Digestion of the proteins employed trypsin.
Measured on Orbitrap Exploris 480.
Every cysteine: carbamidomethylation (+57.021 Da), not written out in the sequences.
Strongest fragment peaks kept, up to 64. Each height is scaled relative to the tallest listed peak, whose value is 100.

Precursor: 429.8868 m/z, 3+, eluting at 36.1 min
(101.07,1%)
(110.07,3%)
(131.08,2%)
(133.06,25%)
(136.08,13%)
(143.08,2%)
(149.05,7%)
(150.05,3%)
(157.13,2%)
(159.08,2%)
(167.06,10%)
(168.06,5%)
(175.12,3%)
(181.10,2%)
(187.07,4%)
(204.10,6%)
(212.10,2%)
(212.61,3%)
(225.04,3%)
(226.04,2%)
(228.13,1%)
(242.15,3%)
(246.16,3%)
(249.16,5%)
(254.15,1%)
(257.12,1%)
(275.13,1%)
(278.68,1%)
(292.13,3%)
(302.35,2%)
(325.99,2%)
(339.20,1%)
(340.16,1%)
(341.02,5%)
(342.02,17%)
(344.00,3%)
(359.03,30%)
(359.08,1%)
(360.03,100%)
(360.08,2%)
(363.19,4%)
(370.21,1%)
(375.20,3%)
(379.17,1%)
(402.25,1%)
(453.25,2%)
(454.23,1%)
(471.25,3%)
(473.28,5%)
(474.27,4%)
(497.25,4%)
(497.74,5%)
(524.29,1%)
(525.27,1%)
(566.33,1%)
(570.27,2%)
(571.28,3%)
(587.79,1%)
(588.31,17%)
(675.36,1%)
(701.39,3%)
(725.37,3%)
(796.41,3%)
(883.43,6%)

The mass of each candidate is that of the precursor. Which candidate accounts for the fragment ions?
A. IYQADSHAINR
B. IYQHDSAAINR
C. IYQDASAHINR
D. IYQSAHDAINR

The peptide is IYQSAHDAINR (D).

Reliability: very high, 99%
Annotation:
* 101.07 = imm Q
* 110.07 = imm H
* 136.08 = imm Y
* 175.12 = y(1)
* 249.16 = a(2)
* 363.19 = y(6)^2
* 402.25 = y(3)
* 473.28 = y(4)
* 497.25 = y(9)-18^2
* 497.74 = y(9)-17^2
* 571.28 = y(5)-17
* 587.79 = y(10)^2
* 588.31 = y(5)
* 725.37 = y(6)
* 796.41 = y(7)
* 883.43 = y(8)